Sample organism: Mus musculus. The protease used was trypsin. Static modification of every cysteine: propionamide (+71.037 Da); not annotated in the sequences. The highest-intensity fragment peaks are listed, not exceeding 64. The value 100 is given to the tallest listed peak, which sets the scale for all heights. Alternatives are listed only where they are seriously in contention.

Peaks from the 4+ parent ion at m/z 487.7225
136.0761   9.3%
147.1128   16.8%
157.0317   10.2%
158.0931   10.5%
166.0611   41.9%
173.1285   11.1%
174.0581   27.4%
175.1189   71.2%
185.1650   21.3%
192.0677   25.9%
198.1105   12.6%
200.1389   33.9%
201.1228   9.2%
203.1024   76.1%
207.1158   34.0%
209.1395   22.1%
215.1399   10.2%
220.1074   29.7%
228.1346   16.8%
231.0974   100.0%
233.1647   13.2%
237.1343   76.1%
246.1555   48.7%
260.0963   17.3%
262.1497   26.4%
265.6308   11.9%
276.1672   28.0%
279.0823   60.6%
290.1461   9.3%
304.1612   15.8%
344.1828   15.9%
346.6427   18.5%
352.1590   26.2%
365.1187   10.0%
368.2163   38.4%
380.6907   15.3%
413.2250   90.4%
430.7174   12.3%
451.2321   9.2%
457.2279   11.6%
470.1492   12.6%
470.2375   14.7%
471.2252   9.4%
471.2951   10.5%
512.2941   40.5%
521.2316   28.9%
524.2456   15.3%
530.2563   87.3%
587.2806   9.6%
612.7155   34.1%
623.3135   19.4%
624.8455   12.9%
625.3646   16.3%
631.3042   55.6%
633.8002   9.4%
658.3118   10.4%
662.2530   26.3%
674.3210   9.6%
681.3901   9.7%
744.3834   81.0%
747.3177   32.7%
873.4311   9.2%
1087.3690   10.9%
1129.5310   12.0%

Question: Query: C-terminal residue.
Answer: R, that is, arginine.

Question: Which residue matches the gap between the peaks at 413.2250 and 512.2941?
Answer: The gap equals 99.0691 and corresponds to valine (V), which has a residue mass of 99.0684.

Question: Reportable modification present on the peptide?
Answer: Nope.

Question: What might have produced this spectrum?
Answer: {"VHCCPHGASCDLVHTR": 0.99}

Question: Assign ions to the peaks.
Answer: 413.2250 is y3, 237.1343 is b2, 175.1189 is y1, 512.2941 is y4, 207.1158 is y3 2+, 276.1672 is y2, 662.2530 is b11 2+, 209.1395 is a2, 198.1105 is y3-H2O 2+, 1129.5310 is y10, 158.0931 is y1-NH3, 633.8002 is y11 2+